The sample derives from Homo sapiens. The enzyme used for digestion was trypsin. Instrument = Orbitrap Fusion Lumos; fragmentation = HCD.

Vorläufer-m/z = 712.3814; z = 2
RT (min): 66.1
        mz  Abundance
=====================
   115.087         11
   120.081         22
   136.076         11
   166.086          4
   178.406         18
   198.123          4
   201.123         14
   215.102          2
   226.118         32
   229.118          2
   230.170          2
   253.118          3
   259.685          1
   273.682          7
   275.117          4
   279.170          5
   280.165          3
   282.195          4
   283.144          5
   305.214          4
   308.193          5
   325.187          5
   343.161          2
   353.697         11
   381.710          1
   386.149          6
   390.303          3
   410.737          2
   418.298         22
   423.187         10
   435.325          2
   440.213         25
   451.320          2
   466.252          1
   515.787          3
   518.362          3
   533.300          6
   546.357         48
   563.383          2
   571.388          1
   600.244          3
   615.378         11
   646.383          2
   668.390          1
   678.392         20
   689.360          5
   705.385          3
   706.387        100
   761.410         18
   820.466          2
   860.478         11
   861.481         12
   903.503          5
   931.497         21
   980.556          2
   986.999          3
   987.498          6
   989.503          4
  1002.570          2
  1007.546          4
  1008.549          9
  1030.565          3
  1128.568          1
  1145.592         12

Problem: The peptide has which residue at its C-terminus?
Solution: Phenylalanine, F.

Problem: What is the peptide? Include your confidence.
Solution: [TMTpro]-LQC[Carbamidomethyl]PQVDLF (0.99)

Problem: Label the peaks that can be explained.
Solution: 166.086 (y1 +F), 279.170 (y2 +L), 418.298 (b1 +[TMTpro]-L), 546.357 (b2 +Q), 706.387 (b3 +C[Carbamidomethyl]), 931.497 (b5 +PQ), 1030.565 (b6 +V), 1145.592 (b7 +D), 689.360 (b3-NH3), 1128.568 (b7-NH3), 390.303 (a1), 518.362 (a2), 678.392 (a3), 903.503 (a5), 1002.570 (a6), 198.123 (int(PQ-CO)), 201.123 (int(DL-CO)), 215.102 (int(VD)), 226.118 (int(PQ)), 229.118 (int(DL)), 325.187 (int(PQV)), 343.161 (int(QVD)), 386.149 (int(QC[Carbamidomethyl]P)), 440.213 (int(PQVD)), 120.081 (immonium F), 305.214 (whole tag)

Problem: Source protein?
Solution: Aflatoxin B1 aldehyde reductase member 2 (AKR7A2, O43488), residues 130 to 138.